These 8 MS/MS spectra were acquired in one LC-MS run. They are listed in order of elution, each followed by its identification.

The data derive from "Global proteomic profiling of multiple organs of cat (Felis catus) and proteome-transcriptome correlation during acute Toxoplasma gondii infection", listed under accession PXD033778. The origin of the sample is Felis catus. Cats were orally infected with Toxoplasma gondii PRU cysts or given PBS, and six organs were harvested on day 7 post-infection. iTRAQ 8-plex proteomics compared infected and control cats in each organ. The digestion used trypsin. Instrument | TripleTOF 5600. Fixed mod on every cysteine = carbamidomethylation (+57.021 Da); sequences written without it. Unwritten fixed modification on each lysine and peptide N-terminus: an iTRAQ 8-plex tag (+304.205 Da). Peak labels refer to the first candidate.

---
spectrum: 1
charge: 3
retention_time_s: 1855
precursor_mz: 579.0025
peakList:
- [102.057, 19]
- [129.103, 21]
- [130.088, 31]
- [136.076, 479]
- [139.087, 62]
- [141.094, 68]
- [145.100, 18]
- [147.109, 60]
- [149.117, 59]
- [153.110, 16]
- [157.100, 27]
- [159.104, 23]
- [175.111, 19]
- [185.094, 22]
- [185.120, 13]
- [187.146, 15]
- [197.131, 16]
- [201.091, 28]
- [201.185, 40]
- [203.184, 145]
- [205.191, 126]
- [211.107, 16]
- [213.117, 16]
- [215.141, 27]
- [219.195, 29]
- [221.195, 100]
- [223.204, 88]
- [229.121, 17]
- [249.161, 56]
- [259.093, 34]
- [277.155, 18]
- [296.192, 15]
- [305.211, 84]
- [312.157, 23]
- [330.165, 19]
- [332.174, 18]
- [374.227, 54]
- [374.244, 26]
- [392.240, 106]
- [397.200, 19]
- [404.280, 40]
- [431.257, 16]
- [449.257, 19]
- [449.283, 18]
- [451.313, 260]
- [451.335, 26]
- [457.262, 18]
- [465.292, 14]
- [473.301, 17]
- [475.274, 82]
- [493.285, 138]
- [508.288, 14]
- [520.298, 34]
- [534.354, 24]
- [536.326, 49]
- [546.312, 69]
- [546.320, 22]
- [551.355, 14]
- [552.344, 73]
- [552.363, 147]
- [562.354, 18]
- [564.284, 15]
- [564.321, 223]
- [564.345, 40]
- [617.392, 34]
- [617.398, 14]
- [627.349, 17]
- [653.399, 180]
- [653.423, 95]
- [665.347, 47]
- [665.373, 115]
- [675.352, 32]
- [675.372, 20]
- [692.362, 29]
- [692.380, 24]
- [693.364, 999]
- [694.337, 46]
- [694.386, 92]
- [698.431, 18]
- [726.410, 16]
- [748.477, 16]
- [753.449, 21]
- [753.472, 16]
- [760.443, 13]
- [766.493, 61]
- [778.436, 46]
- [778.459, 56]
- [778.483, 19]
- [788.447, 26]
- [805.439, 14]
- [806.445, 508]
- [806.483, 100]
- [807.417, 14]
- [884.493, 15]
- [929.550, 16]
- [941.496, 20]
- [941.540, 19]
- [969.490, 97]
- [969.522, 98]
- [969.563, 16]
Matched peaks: imm. Y 136.08 | tag ion 305.21 | b1 392.24 | y1 451.31 | a2 465.29 | b2-H2O 475.27 | b2 493.29 | y2-H2O 534.35 | a3 536.33 | b3-H2O 546.32 | y2 552.36 | b3 564.32 | y3 653.40 | a4 665.37 | b4-H2O 675.35 | b4 693.36 | y4-H2O 748.48 | y4 766.49 | b5-H2O 788.45 | b5 806.45 | y5 929.55 | b6 969.52
Suggested sequence: STAELYLTTK
Posterior probability: 0.99
Other possibilities: none found
Calculated monoisotopic mass: 1734.0025 Da

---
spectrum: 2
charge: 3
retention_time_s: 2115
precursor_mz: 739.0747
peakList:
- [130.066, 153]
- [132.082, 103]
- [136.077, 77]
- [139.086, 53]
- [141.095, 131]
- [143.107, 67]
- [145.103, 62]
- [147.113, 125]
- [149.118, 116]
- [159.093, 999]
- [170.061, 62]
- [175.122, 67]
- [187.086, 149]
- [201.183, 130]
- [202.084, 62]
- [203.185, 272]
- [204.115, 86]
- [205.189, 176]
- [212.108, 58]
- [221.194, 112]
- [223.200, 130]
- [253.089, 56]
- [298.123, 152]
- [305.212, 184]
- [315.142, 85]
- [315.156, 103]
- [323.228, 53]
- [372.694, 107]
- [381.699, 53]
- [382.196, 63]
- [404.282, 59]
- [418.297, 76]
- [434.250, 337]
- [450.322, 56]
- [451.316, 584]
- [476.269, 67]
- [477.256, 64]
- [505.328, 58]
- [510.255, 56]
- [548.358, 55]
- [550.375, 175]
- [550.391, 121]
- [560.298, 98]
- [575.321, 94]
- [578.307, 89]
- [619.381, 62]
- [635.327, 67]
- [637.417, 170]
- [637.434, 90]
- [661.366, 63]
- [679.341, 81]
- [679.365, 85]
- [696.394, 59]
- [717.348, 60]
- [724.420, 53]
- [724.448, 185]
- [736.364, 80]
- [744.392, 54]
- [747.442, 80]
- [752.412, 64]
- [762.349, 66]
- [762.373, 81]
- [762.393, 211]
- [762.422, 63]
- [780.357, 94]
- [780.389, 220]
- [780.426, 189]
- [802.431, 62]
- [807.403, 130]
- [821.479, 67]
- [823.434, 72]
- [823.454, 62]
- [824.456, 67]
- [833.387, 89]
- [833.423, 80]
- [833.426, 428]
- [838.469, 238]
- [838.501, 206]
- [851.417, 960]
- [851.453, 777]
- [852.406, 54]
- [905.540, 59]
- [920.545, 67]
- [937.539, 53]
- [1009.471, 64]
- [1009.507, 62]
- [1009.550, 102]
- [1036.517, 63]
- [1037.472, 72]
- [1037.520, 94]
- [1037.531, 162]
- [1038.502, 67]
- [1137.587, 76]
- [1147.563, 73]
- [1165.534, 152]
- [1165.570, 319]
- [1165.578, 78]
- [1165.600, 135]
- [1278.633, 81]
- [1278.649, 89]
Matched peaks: imm. W 159.09 | tag ion 305.21 | b1 434.25 | y1 451.32 | y2 550.39 | b3-H2O 560.30 | b3 578.31 | y3 637.42 | b4 679.37 | y4 724.45 | a5 752.41 | b5-H2O 762.39 | b5 780.39 | y5-NH3 821.48 | b6-H2O 833.43 | y5 838.50 | b6 851.45 | y6-NH3 920.55 | b7 1037.52 | a8 1137.59 | b8-H2O 1147.56 | b8 1165.58 | b9 1278.65
Suggested sequence: ESGTTAWQLVNSSVK
Posterior probability: 0.99
Other possibilities: none found
Calculated monoisotopic mass: 2214.2106 Da

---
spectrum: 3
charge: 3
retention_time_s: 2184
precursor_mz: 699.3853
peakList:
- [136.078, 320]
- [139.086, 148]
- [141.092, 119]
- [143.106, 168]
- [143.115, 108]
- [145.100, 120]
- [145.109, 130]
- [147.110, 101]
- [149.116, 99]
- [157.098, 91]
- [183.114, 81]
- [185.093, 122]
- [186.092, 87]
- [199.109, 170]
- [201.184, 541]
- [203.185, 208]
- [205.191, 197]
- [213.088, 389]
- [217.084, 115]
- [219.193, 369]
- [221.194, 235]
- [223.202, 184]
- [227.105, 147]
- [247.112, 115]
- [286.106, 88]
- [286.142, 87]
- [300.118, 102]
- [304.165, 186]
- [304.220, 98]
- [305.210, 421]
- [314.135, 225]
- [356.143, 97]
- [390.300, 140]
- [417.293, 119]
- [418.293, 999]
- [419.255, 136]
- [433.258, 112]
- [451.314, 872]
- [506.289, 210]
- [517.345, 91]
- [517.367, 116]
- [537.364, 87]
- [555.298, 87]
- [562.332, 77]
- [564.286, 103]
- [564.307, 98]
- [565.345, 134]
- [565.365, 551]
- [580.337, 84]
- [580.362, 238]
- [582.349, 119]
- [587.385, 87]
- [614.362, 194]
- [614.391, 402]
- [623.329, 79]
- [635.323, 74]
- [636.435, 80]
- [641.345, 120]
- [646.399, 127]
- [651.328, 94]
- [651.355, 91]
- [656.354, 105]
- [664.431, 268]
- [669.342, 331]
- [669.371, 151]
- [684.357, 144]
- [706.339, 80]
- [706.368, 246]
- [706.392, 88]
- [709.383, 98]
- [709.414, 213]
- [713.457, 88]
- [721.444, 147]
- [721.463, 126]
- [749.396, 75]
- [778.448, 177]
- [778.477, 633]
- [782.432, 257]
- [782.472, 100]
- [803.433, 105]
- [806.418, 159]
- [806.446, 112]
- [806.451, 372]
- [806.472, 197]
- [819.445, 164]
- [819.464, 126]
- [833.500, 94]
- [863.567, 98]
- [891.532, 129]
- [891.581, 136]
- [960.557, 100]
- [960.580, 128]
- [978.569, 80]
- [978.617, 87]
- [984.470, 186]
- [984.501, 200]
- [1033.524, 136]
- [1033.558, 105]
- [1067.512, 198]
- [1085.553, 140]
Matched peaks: imm. Y 136.08 | b1 419.26 | y1 451.31 | b2 506.29 | y2 614.39 | a3 641.35 | b3-H2O 651.33 | b3 669.34 | y3 713.46 | b4 782.43 | b6 984.50 | b7-H2O 1067.51 | b7 1085.55
Suggested sequence: NSYISDTLGQVYK
Posterior probability: 0.99
Other possibilities: none found
Calculated monoisotopic mass: 2095.1411 Da

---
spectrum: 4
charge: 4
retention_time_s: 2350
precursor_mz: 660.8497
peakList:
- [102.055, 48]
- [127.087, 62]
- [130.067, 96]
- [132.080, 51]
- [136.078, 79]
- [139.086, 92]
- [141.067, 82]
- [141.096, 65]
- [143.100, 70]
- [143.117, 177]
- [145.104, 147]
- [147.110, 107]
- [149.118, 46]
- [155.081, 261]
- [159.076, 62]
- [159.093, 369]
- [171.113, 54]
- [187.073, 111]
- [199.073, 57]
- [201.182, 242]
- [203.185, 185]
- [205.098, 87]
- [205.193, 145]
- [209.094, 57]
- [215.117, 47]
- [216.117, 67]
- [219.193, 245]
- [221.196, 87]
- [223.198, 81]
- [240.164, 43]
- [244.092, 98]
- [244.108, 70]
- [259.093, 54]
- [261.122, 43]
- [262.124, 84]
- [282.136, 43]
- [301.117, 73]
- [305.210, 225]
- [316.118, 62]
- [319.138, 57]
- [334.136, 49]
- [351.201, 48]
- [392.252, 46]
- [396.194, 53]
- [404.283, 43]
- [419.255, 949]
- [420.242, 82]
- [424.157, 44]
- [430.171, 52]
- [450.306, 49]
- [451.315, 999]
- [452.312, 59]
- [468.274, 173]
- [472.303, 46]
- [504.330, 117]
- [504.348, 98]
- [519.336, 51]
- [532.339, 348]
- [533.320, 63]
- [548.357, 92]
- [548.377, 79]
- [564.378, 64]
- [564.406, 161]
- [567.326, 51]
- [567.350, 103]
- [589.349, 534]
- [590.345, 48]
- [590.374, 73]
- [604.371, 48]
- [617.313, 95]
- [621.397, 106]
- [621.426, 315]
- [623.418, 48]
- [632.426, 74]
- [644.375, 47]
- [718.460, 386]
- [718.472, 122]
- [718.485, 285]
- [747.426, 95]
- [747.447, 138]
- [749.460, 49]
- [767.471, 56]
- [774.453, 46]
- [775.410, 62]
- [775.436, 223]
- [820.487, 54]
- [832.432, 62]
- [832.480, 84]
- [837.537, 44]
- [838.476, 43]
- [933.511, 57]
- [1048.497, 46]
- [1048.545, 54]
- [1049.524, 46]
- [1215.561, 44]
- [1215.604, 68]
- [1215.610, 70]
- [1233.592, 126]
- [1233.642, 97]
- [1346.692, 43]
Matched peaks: imm. E 102.06 | imm. W 159.09 | tag ion 305.21 | internal GGFG 319.14 | internal FGE 334.14 | b1 419.26 | y1 451.32 | a2 504.35 | b2 532.34 | y2 564.41 | y3 621.43 | y4 718.47 | a4 747.45 | b4 775.44 | b6 933.51 | b7 1048.55 | b9-H2O 1215.60 | b9 1233.59 | b10 1346.69
Suggested sequence: NIGWGTDQGIGGFGEEPGIK
Posterior probability: 0.99
Other possibilities: none found
Calculated monoisotopic mass: 2639.3805 Da

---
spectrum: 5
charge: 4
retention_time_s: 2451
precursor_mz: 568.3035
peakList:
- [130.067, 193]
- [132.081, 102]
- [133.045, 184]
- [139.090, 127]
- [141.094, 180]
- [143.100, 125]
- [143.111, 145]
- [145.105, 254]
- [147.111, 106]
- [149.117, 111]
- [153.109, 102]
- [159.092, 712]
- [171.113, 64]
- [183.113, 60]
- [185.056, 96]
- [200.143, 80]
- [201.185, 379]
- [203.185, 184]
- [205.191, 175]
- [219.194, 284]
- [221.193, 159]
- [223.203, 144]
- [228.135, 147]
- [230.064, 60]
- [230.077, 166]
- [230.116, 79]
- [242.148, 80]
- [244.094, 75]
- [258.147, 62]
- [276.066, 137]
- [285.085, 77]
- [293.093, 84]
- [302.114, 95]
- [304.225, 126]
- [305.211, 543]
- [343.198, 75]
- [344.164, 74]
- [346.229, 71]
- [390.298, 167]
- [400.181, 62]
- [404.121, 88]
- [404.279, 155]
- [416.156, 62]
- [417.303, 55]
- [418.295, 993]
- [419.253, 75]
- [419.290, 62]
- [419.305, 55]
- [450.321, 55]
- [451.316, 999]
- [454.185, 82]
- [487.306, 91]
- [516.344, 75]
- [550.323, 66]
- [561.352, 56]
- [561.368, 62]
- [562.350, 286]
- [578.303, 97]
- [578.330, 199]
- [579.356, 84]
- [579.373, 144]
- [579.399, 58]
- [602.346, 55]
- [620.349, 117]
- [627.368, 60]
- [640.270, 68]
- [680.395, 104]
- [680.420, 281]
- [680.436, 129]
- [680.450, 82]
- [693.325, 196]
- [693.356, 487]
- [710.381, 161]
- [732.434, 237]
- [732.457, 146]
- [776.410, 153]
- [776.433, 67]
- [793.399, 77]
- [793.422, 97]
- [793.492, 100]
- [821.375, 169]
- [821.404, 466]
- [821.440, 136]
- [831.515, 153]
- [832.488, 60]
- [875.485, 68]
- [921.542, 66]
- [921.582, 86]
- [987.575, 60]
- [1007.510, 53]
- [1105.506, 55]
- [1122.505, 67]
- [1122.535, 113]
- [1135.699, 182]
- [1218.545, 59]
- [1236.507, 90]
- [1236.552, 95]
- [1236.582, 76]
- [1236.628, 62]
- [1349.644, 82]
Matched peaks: imm. W 159.09 | internal LGA 242.15 | tag ion 305.21 | internal LTQ 343.20 | a1 390.30 | internal DNLG 400.18 | internal CDQ 404.12 | internal WDN 416.16 | b1 418.30 | y1 451.32 | a2 550.32 | y2-H2O 561.37 | y2-NH3 562.35 | b2 578.33 | y2 579.37 | y3 680.42 | b3 693.36 | b4 821.40 | y6 921.58 | b5 1007.51 | b6-NH3 1105.51 | b6 1122.51 | b7-H2O 1218.55 | b7 1236.55 | b8 1349.64
Suggested sequence: ICDQWDNLGALTQK
Posterior probability: 0.99
Other possibilities: none found
Calculated monoisotopic mass: 2269.1986 Da

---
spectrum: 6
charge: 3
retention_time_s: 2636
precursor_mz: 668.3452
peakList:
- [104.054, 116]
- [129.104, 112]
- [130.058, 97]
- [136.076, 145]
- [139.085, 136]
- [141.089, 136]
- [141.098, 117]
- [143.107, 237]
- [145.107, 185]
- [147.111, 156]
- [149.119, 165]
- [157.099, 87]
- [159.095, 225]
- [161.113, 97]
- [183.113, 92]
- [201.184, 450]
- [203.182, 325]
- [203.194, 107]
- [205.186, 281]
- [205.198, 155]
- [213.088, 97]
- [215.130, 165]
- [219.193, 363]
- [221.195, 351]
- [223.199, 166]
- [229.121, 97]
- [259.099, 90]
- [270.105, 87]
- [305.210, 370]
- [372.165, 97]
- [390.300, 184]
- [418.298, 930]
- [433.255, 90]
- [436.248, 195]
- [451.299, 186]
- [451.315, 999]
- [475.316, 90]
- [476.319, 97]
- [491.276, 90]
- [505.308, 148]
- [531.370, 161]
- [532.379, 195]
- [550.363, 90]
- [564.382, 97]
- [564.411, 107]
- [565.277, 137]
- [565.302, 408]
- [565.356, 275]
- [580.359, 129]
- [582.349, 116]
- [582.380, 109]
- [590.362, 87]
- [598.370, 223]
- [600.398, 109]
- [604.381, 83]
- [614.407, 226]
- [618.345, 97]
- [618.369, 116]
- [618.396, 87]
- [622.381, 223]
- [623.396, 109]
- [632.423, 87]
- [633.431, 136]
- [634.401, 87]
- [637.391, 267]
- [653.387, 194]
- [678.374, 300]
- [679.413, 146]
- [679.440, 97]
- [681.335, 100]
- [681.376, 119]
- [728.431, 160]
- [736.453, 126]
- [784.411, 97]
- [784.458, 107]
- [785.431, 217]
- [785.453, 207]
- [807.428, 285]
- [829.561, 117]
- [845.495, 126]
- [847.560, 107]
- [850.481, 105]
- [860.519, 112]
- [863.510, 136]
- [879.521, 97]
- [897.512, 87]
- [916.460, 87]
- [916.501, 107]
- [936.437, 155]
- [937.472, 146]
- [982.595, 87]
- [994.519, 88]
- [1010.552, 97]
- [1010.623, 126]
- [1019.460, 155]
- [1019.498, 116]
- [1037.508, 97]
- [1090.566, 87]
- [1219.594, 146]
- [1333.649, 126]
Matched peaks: imm. M 104.05 | imm. Y 136.08 | a1 390.30 | b1 418.30 | y1 451.32 | b2 565.36 | y2 582.35 | y3 653.39 | b3 728.43 | b4 785.45 | b5 916.50 | b7 1090.57 | b8 1219.59
Suggested sequence: LFYGMSSEMAMK
Posterior probability: 0.99
Other possibilities: none found
Calculated monoisotopic mass: 2002.0187 Da

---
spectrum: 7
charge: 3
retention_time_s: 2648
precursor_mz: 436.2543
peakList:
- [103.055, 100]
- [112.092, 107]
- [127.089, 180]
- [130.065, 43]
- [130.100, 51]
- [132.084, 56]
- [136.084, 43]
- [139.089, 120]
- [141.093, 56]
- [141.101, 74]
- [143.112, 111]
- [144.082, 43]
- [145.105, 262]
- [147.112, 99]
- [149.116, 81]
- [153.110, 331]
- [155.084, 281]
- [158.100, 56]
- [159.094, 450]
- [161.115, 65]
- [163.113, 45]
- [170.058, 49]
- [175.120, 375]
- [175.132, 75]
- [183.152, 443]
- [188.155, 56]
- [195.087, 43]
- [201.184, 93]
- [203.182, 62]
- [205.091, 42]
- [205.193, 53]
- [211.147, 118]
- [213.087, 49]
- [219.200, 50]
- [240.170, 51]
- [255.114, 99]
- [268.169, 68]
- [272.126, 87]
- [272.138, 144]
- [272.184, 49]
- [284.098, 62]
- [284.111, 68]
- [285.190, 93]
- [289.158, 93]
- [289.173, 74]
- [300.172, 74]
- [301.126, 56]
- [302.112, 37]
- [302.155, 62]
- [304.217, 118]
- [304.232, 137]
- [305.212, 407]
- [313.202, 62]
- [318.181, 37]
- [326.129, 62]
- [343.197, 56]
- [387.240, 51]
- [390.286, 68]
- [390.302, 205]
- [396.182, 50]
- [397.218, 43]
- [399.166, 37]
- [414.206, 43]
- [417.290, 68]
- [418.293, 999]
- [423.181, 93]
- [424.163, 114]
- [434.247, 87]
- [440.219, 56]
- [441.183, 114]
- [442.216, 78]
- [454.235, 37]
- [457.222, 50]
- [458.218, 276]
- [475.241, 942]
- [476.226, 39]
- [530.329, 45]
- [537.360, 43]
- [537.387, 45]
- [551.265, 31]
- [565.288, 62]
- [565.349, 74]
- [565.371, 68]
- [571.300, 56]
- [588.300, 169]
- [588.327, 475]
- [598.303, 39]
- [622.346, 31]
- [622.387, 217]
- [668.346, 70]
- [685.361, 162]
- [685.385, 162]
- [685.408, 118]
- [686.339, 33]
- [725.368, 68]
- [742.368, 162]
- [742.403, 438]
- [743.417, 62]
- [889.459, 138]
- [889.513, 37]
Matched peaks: internal GP-CO 127.09 | internal GP 155.08 | imm. W 159.09 | y1 175.12 | internal GPI 268.17 | y2-NH3 272.14 | y2 289.16 | internal IW 300.17 | tag ion 305.21 | y5^2+ 343.20 | a1 390.30 | b1 418.29 | y3-NH3 458.22 | y3 475.24 | a2 537.36 | b2 565.37 | y4-NH3 571.30 | y4 588.33 | b3 622.39 | y5-NH3 668.35 | y5 685.39 | y6-NH3 725.37 | y6 742.40 | y7 889.46
Suggested sequence: IFGPIWNR
Posterior probability: 0.99
Other possibilities: none found
Calculated monoisotopic mass: 1305.7500 Da

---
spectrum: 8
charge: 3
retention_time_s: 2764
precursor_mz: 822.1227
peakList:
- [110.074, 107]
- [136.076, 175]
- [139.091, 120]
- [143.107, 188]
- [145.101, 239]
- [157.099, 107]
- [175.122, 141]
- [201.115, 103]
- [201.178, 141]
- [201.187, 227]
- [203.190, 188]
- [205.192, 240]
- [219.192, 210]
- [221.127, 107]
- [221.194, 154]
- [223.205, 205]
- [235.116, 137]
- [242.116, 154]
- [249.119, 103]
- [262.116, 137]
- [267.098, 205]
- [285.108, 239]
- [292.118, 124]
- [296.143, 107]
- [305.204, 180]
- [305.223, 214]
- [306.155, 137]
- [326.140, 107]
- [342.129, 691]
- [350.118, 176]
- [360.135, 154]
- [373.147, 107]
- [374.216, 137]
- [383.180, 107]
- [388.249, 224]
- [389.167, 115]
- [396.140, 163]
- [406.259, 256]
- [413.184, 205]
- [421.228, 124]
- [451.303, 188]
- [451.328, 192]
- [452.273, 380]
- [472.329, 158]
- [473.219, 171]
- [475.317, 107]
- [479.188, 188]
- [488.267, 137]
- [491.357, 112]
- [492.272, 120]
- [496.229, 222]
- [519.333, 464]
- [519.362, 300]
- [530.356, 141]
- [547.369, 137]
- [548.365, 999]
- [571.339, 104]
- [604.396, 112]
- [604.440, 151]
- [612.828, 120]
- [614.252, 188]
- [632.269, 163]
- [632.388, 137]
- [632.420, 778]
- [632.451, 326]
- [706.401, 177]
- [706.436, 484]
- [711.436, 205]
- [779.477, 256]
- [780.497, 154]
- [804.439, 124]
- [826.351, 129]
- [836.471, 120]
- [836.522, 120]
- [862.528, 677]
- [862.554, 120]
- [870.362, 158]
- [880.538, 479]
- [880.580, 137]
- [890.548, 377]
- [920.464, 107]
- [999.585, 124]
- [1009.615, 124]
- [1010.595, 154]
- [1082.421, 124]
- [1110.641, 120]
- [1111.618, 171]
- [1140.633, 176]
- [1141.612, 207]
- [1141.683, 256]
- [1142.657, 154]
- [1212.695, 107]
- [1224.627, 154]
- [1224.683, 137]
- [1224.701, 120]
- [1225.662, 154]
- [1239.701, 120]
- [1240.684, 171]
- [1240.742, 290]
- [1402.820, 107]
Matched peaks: imm. Y 136.08 | b1 406.26 | a2 491.36 | y6^2+ 492.27 | b2 519.33 | y2-H2O 530.36 | y2 548.37 | a3 604.44 | y9^2+ 612.83 | b3 632.42 | y3 711.44 | b5-H2O 862.53 | b5 880.54 | b6-H2O 1009.62 | y9 1224.63 | b8 1240.74
Suggested sequence: TLLFTFNVPGSGNTYPK
Posterior probability: 0.90
Other possibilities: none found
Calculated monoisotopic mass: 2463.3623 Da